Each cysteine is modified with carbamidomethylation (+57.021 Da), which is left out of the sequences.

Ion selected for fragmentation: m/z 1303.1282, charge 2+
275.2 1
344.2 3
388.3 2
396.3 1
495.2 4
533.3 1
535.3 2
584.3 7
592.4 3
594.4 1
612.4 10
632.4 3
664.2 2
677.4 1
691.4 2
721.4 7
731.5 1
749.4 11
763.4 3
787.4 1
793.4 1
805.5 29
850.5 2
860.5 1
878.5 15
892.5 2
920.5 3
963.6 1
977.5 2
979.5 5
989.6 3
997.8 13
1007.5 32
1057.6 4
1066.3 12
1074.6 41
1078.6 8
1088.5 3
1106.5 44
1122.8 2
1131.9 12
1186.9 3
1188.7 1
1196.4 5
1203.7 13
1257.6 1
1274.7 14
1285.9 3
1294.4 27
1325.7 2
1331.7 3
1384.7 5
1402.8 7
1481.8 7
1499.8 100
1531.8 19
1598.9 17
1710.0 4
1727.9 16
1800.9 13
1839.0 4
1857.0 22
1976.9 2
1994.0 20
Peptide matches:
1) TIEMHHEEVPKAEPGDNVGFNVR | confident
Formula: C112H173N33O37S
Backbone bonds with an ion: 16 of 22
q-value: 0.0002
Observed mass: 2604.242 Da
Ion assignments:
344.2: b3
388.3: y3
535.3: y4
584.3: a5
592.4: y5
594.4: b5-H2O
612.4: b5
691.4: y6
721.4: a6
731.5: b6-H2O
749.4: b6
805.5: y7
850.5: a7
860.5: b7-H2O
878.5: b7
920.5: y8
977.5: y9
979.5: a8
989.6: b8-H2O
997.8: y18++
1007.5: b8
1057.6: y10-NH3
1066.3: y19++
1074.6: y10
1078.6: a9
1088.5: b9-H2O
1106.5: b9
1131.9: y20++
1203.7: y11 or b10
1257.6: y12-NH3
1274.7: y12
1294.4: precursor-H2O++
1331.7: b11
1481.8: y14-H2O
1499.8: y14
1531.8: b13
1598.9: y15
1710.0: y16-H2O
1727.9: y16
1800.9: b16
1839.0: y17-H2O
1857.0: y17
1994.0: y18

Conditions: The study cultivates the Antarctic nanohaloarchaeon Candidatus Nanohaloarchaeum antarcticus and shows it depends on the haloarchaeal host Halorubrum lacusprofundi. Proteomics of an enrichment co-culture rich in the nanohaloarchaeon assessed its metabolic pathways and the very large SPEARE protein. Protein from one culture was separated by gel electrophoresis into molecular-weight slices, and each slice was analysed. Recorded for this sample: run type: fraction series; organism: Candidatus Nanohaloarchaeum antarcticus with Halorubrum lacusprofundi (enrichment co-culture); material: cells (whole cell protein extract); extract: SDS-PAGE gel slice, in-gel trypsin digest; fraction: gel slice 52-95 kDa. Proteolysis: trypsin. Instrument: Orbitrap Fusion Lumos. Fragment tolerance: 0.5 m/z.